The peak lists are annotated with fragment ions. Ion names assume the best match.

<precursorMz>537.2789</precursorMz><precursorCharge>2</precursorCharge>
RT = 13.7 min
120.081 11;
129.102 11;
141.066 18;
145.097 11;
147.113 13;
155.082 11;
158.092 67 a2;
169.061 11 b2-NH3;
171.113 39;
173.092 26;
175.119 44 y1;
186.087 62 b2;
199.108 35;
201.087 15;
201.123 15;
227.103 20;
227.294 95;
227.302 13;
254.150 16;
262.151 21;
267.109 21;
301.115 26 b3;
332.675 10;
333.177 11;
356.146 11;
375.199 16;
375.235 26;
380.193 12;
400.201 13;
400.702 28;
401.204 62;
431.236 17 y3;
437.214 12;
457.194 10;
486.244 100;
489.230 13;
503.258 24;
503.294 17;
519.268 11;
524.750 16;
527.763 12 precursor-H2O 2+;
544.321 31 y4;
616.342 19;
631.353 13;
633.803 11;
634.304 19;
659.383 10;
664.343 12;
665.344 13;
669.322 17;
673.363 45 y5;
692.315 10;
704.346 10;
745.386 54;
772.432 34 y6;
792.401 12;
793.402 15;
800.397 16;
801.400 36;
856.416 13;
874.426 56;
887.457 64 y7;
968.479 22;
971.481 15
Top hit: NADVELQQR at M+1 (80%)
Neutral mass: 1072.543 Da (M+1 peak)

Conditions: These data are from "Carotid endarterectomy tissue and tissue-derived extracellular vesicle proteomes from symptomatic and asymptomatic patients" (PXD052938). The sample is from Homo sapiens. The protease here was trypsin. Instrument: Orbitrap Exploris 480; fragmentation: HCD.